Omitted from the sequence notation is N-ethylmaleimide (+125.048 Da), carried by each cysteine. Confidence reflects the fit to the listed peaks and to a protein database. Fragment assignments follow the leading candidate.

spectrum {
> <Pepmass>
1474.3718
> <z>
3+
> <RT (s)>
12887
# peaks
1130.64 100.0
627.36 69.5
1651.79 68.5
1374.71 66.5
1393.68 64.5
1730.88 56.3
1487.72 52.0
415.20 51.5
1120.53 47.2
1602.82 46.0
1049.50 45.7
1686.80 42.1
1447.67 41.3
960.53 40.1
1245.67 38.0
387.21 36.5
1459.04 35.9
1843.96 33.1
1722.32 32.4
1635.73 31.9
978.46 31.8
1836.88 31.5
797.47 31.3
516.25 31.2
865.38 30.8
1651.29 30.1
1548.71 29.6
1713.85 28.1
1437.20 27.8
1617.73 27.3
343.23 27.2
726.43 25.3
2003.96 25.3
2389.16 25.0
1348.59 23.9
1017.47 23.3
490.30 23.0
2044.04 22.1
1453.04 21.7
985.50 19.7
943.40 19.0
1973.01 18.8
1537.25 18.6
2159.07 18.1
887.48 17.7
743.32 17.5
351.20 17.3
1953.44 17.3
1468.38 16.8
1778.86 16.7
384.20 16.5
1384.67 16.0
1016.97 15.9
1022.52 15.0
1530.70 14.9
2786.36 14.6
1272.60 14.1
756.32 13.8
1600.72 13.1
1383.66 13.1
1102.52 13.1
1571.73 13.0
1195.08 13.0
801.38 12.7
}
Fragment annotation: 343.23 -> y_3, 490.30 -> y_4, 627.36 -> y_5, 726.43 -> y_6, 797.47 -> y_7, 960.53 -> y_8, 1130.64 -> y_10, 1245.67 -> y_11, 1374.71 -> y_12, 1602.82 -> y_14, 1730.88 -> y_15, 1843.96 -> y_16, 1973.01 -> y_17, 2044.04 -> y_18, 1022.52 -> y_18^2, 2159.07 -> y_19, 2389.16 -> y_21, 1195.08 -> y_21^2, 2786.36 -> y_25, 1393.68 -> y_25^2, 1437.20 -> y_26^2, 1487.72 -> y_27^2, 1537.25 -> y_28^2, 1651.29 -> y_29^2, 1686.80 -> y_30^2, 1722.32 -> y_31^2, 1778.86 -> y_32^2, 1953.44 -> y_35^2, 2003.96 -> y_36^2, 415.20 -> b_4, 516.25 -> b_5, 865.38 -> b_8, 978.46 -> b_9, 1049.50 -> b_10, 1120.53 -> b_11, 1348.59 -> b_12, 1447.67 -> b_13, 1548.71 -> b_14, 1635.73 -> b_15, 1713.85 -> y_15-NH3, 1384.67 -> y_25-H2O^2, 351.20 -> b_4-CH4SO, 801.38 -> b_8-CH4SO, 985.50 -> b_10-CH4SO, 1102.52 -> b_11-H2O, 1383.66 -> b_13-CH4SO, 1530.70 -> b_14-H2O, 1617.73 -> b_15-H2O, 387.21 -> a_4, 1453.04 -> p-CH4SO^3, 384.20 -> internal VHF, 1651.79 -> y_29^2+i
ID: M(ox)PGITSFDLAACVTSPSNVTEDAEIQEVEDGLYAVHFVPK
Confidence: 99%
Formula: C195H298N46O67S2
Precursor error: +3.8 ppm
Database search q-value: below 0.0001
Residues the ladder does not order: M1-I4, S6-D8, P16-V19, T20-E21, E27-V28, G31-L32, V38-K40

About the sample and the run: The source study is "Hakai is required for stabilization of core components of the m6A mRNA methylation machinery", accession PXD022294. The material is from Drosophila melanogaster. Sample details: strain: S2R+; material: cells; genotype: control knockdown (lacZ dsRNA). Digestion: trypsin. The instrument was Q Exactive Plus, and the fragmentation method was HCD.